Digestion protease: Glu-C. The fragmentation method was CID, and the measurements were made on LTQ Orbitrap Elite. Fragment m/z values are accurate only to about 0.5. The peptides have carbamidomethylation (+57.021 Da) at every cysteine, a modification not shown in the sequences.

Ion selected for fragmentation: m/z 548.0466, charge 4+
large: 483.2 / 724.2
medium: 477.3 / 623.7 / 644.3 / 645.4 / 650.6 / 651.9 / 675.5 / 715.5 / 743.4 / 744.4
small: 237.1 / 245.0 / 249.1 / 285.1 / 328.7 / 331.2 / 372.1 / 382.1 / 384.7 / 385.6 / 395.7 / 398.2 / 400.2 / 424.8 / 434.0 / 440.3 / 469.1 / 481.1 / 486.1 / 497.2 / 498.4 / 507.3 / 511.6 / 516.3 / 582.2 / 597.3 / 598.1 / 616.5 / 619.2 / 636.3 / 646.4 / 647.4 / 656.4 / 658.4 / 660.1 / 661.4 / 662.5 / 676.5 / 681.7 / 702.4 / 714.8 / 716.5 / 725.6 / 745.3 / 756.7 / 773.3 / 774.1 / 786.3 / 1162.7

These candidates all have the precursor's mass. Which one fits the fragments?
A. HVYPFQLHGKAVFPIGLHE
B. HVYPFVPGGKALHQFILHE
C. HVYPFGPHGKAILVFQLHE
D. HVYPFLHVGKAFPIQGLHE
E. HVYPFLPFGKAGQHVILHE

Final answer: B, HVYPFVPGGKALHQFILHE.

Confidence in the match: near certain
Marked peaks: 400.2 (b(3)+), 483.2 (y(13)+++), 497.2 (b(4)+), 516.3 (y(14)+++), 644.3 (b(5)+), 645.4 (b(5)+ iso1), 651.9 (y(17)+++), 658.4 (y(5)+), 675.5 (y(12)++), 724.2 (y(13)++), 743.4 (b(6)+), 744.4 (b(6)+ iso1)